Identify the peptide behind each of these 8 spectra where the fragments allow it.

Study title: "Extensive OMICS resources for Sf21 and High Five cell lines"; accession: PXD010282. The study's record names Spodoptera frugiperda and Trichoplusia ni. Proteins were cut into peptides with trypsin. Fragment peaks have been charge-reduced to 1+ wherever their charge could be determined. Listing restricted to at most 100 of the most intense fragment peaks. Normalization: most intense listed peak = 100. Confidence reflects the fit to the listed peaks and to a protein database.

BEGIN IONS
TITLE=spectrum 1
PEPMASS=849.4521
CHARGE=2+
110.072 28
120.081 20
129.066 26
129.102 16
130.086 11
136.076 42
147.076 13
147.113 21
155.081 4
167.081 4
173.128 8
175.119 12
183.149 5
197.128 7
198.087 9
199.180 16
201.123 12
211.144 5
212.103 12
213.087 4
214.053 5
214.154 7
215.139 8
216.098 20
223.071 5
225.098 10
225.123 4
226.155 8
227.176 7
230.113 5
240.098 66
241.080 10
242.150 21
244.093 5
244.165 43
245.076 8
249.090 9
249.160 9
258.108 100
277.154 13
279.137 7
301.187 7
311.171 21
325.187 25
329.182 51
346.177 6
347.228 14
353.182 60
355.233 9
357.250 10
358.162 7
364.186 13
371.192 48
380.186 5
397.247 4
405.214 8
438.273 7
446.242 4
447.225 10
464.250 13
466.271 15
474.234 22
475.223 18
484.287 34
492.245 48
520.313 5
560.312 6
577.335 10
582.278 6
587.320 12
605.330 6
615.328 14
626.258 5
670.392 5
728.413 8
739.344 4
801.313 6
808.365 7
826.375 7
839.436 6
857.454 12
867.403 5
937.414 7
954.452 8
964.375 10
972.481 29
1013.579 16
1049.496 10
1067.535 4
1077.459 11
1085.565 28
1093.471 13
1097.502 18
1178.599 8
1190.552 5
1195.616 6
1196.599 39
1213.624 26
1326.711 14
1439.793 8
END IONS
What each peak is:
- 147.113: y1
- 347.228: y3
- 484.287: y4
- 615.328: y5
- 728.413: y6
- 857.454: y7
- 972.481: y8
- 1085.565: y9
- 1326.711: y11
- 1439.793: y12
- 258.108: b2
- 371.192: b3
- 129.102: y1-18
- 130.086: y1-17
- 839.436: y7-18
- 240.098: b2-18
- 241.080: b2-17
- 353.182: b3-18
- 230.113: a2
- 173.128: internal SI-28
- 199.180: internal LI-28
- 201.123: internal SI
- 214.154: internal QL-28
- 225.098: internal HS
- 227.176: internal LI
- 242.150: internal QL
- 245.076: internal DE
- 355.233: internal QLI
- 358.162: internal IDE
- 110.072: H immonium
Best match: EQLIQIDELMHSIK isolated at M+1
Certainty: 99%
Other candidates: -
Chemical formula: C74H125N19O24S

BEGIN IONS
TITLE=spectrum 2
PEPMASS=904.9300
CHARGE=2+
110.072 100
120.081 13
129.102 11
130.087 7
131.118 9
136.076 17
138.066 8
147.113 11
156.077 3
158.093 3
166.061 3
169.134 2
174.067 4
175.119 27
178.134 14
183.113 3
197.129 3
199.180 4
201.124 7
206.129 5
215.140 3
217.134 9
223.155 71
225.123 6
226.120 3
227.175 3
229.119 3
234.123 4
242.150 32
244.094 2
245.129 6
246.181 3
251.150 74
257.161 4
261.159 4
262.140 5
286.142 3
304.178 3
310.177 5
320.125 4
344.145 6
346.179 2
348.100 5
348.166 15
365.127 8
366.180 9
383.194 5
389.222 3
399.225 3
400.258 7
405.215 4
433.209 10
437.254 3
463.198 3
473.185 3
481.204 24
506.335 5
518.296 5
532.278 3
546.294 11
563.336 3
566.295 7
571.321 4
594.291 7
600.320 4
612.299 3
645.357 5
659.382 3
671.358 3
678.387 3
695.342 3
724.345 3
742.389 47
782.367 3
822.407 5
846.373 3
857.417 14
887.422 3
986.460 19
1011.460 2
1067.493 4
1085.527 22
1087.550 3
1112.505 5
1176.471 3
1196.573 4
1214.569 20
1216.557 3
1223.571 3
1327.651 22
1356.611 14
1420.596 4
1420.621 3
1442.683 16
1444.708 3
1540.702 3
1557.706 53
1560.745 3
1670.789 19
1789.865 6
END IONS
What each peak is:
- 175.119: y1
- 437.254: y3
- 600.320: y4
- 671.358: y5
- 742.389: y6
- 857.417: y7
- 986.460: y8
- 1085.527: y9
- 1214.569: y10
- 1327.651: y11
- 1442.683: y12
- 1557.706: y13
- 1670.789: y14
- 251.150: b2
- 366.180: b3
- 481.204: b4
- 594.291: b5
- 822.407: b7
- 158.093: y1-17
- 257.161: y2-17
- 1196.573: y10-18
- 348.166: b3-18
- 463.198: b4-18
- 223.155: a2
- 566.295: a5
- 201.124: internal LD-28
- 229.119: internal LD
- 344.145: internal LDD
- 473.185: internal DDLE
- 110.072: H immonium
- 136.076: Y immonium
Best match: HLDDLEVEDAAYYVR isolated at M+1
Certainty: 99%
Other candidates: -
Chemical formula: C80H118N20O28

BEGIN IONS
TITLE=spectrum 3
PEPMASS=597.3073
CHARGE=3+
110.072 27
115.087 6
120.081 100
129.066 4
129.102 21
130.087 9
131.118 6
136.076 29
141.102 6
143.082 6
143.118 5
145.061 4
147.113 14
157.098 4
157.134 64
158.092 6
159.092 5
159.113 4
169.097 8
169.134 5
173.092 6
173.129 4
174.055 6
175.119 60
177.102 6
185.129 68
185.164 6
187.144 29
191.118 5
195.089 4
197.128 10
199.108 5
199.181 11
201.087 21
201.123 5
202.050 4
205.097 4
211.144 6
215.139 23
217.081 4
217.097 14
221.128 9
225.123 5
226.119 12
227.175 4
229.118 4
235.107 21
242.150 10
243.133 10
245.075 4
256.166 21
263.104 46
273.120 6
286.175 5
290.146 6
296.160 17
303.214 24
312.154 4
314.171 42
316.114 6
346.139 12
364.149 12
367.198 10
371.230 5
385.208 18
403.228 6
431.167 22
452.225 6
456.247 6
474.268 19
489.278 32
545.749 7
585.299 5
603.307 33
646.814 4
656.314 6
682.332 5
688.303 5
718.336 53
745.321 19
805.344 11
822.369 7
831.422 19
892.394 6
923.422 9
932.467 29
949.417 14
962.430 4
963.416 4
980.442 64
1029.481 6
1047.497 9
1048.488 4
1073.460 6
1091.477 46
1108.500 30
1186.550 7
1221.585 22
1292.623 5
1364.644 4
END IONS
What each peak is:
- 175.119: y1
- 303.214: y2
- 489.278: y4
- 822.369: y6
- 923.422: y7
- 980.442: y8
- 1108.500: y9
- 1221.585: y10
- 1292.623: y11
- 646.814: y11^2
- 682.332: y12^2
- 185.129: b2
- 314.171: b3
- 158.092: y1-17
- 805.344: y6-17
- 962.430: y8-18
- 963.416: y8-17
- 1091.477: y9-17
- 545.749: y9-18^2
- 296.160: b3-18
- 157.134: a2
- 286.175: a3
- 256.166: internal LAA
- 385.208: internal AELA
- 159.092: W immonium
Best match: IAELAALQGTW(diox)DGEKR
Certainty: 90%
Other candidates: -
Chemical formula: C77H124N22O27

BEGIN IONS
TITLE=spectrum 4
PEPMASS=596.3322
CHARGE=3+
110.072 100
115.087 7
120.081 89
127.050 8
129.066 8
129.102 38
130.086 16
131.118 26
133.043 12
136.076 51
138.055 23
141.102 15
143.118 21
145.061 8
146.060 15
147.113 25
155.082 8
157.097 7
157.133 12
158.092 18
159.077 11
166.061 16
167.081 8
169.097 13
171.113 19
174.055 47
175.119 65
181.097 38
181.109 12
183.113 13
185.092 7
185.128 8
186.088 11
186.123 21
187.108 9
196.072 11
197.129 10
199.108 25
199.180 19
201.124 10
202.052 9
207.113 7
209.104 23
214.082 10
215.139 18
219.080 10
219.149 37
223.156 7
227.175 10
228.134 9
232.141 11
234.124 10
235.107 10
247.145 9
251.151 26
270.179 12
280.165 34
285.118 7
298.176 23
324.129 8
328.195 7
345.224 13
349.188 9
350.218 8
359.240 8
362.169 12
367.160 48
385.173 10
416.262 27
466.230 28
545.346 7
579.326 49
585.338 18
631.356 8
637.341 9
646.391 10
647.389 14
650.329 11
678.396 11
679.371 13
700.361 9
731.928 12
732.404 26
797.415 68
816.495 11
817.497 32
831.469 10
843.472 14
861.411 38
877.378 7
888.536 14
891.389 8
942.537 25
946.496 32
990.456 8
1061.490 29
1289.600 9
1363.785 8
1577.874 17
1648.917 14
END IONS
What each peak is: none made
Best match: no peptide assigned

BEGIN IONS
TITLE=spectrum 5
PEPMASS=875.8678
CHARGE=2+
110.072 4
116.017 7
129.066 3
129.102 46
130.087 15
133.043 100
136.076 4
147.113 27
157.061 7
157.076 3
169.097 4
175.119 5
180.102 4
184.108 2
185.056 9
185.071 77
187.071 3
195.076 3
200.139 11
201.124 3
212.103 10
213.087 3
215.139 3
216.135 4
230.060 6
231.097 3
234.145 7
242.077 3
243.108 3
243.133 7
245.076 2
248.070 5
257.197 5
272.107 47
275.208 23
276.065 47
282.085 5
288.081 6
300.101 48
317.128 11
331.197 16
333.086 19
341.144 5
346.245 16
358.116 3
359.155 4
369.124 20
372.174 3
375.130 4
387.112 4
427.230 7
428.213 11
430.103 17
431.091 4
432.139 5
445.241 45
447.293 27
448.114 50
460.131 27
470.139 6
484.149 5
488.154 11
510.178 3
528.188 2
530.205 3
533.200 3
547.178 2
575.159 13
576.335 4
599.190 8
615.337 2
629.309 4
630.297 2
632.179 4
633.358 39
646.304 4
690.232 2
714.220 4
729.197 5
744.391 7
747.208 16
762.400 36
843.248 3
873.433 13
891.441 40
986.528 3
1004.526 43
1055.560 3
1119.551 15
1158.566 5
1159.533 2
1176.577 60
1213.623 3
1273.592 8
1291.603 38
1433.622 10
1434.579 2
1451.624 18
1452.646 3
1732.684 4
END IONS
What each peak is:
- 147.113: y1
- 275.208: y2
- 346.245: y3
- 447.293: y4
- 576.335: y5
- 633.358: y6
- 762.400: y7
- 891.441: y8
- 1004.526: y9
- 1119.551: y10
- 1176.577: y11
- 1291.603: y12
- 646.304: y12^2
- 1451.624: y13
- 300.101: b3
- 460.131: b4
- 575.159: b5
- 632.179: b6
- 747.208: b7
- 129.102: y1-18
- 130.087: y1-17
- 257.197: y2-18
- 744.391: y7-18
- 873.433: y8-18
- 1158.566: y11-18
- 1273.592: y12-18
- 1433.622: y13-18
- 729.197: b7-18
- 116.017: a1
- 272.107: a3
- 432.139: a4
- 187.071: internal EG
- 200.139: internal AK
- 213.087: internal ET-18
- 215.139: internal LE-28
- 231.097: internal ET
- 243.133: internal LE
- 248.070: internal C(cam)D-28
- 276.065: internal C(cam)D
- 288.081: internal DGD
- 317.128: internal GVC(cam)
- 333.086: internal C(cam)DG
- 359.155: internal GETA
- 372.174: internal LEE
- 448.114: internal C(cam)DGD
- 133.043: C(cam) immonium
Best match: C(pyrocam)GVC(cam)DGDLEEGETAKK
Certainty: 70%
Other candidates: -

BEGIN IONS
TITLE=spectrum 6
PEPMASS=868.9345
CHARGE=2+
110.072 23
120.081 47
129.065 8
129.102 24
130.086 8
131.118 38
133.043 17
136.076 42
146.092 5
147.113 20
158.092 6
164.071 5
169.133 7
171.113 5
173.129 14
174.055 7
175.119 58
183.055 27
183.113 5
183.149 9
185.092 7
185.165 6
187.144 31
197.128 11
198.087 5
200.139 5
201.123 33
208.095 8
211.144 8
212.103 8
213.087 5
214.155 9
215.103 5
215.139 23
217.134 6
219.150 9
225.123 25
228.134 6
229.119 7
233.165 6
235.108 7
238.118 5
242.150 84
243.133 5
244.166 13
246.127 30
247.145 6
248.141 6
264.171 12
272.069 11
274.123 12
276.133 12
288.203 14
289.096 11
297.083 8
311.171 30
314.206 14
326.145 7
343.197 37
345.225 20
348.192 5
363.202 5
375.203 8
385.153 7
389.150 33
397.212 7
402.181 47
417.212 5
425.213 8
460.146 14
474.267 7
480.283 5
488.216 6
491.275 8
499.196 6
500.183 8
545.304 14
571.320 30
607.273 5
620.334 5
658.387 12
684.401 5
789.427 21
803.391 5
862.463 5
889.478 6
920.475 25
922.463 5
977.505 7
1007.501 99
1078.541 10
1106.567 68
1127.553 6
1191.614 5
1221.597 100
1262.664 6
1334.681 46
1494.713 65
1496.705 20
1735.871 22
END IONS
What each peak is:
- 175.119: y1
- 345.225: y3
- 474.267: y4
- 545.304: y5
- 658.387: y6
- 789.427: y7
- 920.475: y8
- 1007.501: y9
- 1106.567: y10
- 1221.597: y11
- 1334.681: y12
- 1494.713: y13
- 242.150: b2
- 402.181: b3
- 158.092: y1-17
- 225.123: b2-17
- 385.153: b3-17
- 214.155: a2
- 171.113: internal AV
- 201.123: internal ID-28
- 215.103: internal DV
- 229.119: internal ID
- 246.127: internal C(cam)I-28
- 274.123: internal C(cam)I
- 289.096: internal QC(cam)
- 389.150: internal C(cam)ID
- 488.216: internal C(cam)IDV
- 133.043: C(cam) immonium
Best match: IQC(cam)IDVSMMLAEAVR isolated at M+1
Certainty: 99%
Other candidates: -
Chemical formula: C72H126N20O23S3

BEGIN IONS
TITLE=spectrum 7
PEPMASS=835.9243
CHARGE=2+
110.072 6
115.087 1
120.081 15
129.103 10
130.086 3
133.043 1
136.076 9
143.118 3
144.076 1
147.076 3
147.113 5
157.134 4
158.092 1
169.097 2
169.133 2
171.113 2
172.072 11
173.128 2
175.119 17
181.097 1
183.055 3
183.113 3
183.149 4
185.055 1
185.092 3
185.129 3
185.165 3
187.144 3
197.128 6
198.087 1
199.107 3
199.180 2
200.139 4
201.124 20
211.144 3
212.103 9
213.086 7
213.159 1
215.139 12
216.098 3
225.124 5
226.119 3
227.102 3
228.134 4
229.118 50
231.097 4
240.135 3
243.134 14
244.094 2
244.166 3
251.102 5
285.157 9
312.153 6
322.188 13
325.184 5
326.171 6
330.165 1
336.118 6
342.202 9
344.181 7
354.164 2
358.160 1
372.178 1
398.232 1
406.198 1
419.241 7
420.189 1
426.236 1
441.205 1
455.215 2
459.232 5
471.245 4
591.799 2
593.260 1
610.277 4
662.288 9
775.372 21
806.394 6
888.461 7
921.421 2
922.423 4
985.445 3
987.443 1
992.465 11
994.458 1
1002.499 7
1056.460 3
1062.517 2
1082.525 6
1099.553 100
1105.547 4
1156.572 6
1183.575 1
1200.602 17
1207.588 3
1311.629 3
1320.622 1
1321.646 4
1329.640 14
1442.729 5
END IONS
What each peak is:
- 175.119: y1
- 322.188: y2
- 662.288: y6
- 775.372: y7
- 888.461: y8
- 1002.499: y9
- 1099.553: y10
- 1200.602: y11
- 1329.640: y12
- 1442.729: y13
- 229.118: b2
- 342.202: b3
- 471.245: b4
- 158.092: y1-17
- 1082.525: y10-17
- 1183.575: y11-17
- 591.799: y11-18^2
- 1311.629: y12-18
- 201.124: a2
- 171.113: internal TP-28
- 181.097: internal TP-18
- 199.107: internal TP
- 200.139: internal NI-28
- 212.103: internal PN
- 213.086: internal ET-18
- 215.139: internal EI-28
- 225.124: internal EI-18
- 228.134: internal NI
- 231.097: internal ET
- 243.134: internal EI
- 244.094: internal GGE
- 325.184: internal PNI
- 326.171: internal IET-18
- 344.181: internal IET
- 354.164: internal EIE-18
- 372.178: internal EIE
- 426.236: internal TPNI
- 120.081: F immonium
Best match: VEIETPNILN(-nh3)GGEFR
Certainty: 70%
Other candidates: -

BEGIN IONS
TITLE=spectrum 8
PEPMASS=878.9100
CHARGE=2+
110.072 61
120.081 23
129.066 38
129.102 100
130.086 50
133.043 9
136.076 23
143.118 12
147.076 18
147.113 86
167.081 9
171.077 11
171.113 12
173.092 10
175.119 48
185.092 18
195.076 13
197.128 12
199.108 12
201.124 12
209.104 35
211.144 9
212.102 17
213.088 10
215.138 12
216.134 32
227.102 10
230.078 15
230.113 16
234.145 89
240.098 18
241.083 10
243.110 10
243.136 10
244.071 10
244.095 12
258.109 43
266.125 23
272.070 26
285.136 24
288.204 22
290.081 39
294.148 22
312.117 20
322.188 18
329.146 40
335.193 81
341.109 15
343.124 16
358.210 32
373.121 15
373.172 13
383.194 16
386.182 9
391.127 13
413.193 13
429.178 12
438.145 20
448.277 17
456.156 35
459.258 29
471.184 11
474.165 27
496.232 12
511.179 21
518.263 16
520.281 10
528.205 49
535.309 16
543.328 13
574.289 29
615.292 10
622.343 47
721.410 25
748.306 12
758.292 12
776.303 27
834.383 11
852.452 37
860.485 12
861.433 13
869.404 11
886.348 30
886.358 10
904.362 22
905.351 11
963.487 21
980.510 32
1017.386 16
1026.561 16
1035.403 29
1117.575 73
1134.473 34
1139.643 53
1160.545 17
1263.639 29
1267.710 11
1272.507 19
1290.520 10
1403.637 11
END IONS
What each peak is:
- 147.113: y1
- 234.145: y2
- 335.193: y3
- 448.277: y4
- 535.309: y5
- 622.343: y6
- 721.410: y7
- 852.452: y8
- 980.510: y9
- 1117.575: y10
- 290.081: b2
- 391.127: b3
- 776.303: b6
- 904.362: b7
- 1035.403: b8
- 1134.473: b9
- 129.102: y1-18
- 130.086: y1-17
- 216.134: y2-18
- 963.487: y9-17
- 272.070: b2-18
- 373.121: b3-18
- 474.165: b4-18
- 758.292: b6-18
- 886.348: b7-18
- 1017.386: b8-18
- 1290.520: b11-18
- 748.306: a6
- 869.404: p-18^2
- 197.128: internal LT-18
- 201.124: internal SL
- 215.138: internal LT
- 266.125: internal HQ
- 285.136: internal FH
- 386.182: internal TFH
- 413.193: internal FHQ
- 496.232: internal HQMV
- 110.072: H immonium
- 120.081: F immonium
- 133.043: C(cam) immonium
Best match: EC(cam)TTFHQMVSSLTSK isolated at M+1
Certainty: 99%
Other candidates: -
Chemical formula: C73H118N20O26S2